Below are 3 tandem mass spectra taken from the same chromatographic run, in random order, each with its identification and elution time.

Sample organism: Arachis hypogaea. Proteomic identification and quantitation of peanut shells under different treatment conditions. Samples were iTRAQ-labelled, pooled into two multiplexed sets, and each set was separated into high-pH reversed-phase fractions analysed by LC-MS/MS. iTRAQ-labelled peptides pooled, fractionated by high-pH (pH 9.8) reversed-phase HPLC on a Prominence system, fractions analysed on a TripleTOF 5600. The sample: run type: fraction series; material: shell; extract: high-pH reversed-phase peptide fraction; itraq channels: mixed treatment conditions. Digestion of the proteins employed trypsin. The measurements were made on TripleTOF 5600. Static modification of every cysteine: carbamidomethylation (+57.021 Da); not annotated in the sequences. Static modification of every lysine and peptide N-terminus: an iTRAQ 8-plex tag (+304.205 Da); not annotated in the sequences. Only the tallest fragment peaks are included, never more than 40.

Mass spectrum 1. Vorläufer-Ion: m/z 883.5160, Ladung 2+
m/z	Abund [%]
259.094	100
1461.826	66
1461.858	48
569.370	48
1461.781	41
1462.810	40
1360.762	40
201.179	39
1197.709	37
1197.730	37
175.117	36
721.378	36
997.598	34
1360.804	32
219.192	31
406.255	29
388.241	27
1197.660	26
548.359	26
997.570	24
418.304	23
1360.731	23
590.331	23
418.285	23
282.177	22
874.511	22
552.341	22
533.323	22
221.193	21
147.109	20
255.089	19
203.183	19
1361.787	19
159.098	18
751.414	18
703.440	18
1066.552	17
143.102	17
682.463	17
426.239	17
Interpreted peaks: 175.117 y1 +R, 569.370 y5, 682.463 y6 +L, 997.598 y9 +DSL, 1197.730 y11 +SI, 1360.804 y12 +Y, 406.255 b1 +T, 1197.660 b8, 552.341 y5-NH3, 751.414 b4-H2O, 1066.552 b7-H2O, 874.511 precursor-H2O++
Candidate: TYSIDSLLPALLR
Reliability: very high
Alternative assignments: none
RT (min): 55.5

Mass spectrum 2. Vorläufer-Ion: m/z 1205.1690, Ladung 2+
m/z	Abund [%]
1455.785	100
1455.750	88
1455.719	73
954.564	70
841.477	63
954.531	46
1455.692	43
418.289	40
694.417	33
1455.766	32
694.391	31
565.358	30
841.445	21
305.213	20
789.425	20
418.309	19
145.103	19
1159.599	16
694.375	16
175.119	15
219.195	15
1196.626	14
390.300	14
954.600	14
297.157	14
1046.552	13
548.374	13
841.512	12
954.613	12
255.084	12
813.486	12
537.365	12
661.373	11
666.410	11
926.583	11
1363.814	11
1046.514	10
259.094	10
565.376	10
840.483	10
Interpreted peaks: 175.119 y1 +R, 661.373 y5, 789.425 y6 +Q, 1046.514 y8 +QE, 1159.599 y9 +I, 1455.766 y12 +PQA, 418.289 b1 +L, 565.358 b2 +F, 694.417 b3 +E, 841.477 b4 +F, 954.564 b5 +L, 1363.814 b9, 390.300 a1, 537.365 a2, 666.410 a3, 813.486 a4, 1196.626 precursor-NH3++, 297.157 int(PQA), 305.213 tag ion
Candidate: LFEFLPQAIQEQLMLER
Reliability: very high
Alternative assignments: none
RT (min): 61.6

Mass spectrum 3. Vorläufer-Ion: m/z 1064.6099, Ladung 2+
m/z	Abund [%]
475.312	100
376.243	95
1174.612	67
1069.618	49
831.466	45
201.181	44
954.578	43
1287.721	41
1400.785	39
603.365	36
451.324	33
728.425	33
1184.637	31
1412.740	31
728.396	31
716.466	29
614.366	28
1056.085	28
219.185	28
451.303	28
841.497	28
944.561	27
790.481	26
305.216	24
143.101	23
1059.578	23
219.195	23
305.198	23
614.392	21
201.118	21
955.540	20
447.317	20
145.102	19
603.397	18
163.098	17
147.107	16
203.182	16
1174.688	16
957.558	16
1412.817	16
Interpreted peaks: 451.324 y1 +K, 614.392 y2 +Y, 728.425 y3 +N, 841.497 y4 +I, 954.578 y5 +L, 1069.618 y6 +D, 1184.637 y7 +D, 1412.740 y9 +DL, 376.243 b1 +A, 475.312 b2 +V, 603.365 b3 +Q, 716.466 b4 +I, 831.466 b5 +D, 944.561 b6 +L, 1059.578 b7 +D, 1174.612 b8 +D, 1287.721 b9 +L, 1400.785 b10 +I, 447.317 a2, 1056.085 precursor-NH3++
Candidate: AVQIDLDDLINYK
Reliability: very high
Alternative assignments: none
RT (min): 46.0